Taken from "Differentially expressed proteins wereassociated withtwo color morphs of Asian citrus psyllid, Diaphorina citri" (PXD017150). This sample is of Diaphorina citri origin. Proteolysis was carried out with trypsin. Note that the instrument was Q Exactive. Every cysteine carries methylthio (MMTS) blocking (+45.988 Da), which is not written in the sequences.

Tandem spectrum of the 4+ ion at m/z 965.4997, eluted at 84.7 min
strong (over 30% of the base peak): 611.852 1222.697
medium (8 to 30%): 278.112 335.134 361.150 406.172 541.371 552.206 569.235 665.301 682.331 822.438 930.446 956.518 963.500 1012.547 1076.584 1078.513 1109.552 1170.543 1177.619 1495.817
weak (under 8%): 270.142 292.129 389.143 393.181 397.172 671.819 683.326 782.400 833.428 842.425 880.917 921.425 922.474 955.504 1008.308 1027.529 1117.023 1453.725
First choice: SFGNYLVDVDGNHILDVYTQISSVPLGYNHPALLK
Estimated confidence: 0.90
Molecular formula: C177H268N44O53
Theoretical neutral mass: 3857.9628 Da
Cleavages seen: 7 of 34
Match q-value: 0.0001
Source protein: Probable 4-aminobutyrate aminotransferase, mitochondrial (LOC103507520, A0A1S3CY39)
Organism: Diaphorina citri
Assignments:
m/z 1222.697: y11
m/z 611.852: y11++
m/z 541.371: y5
m/z 1495.817: y14
m/z 682.331: internal-PLGYNH
m/z 335.134: internal-GNY
m/z 569.235: b5
m/z 552.206: b5-NH3
m/z 406.172: b4
m/z 278.112: internal-NY
m/z 292.129: b3
m/z 389.143: b4-NH3
m/z 1117.023: b20-H2O++
m/z 955.504: y26+++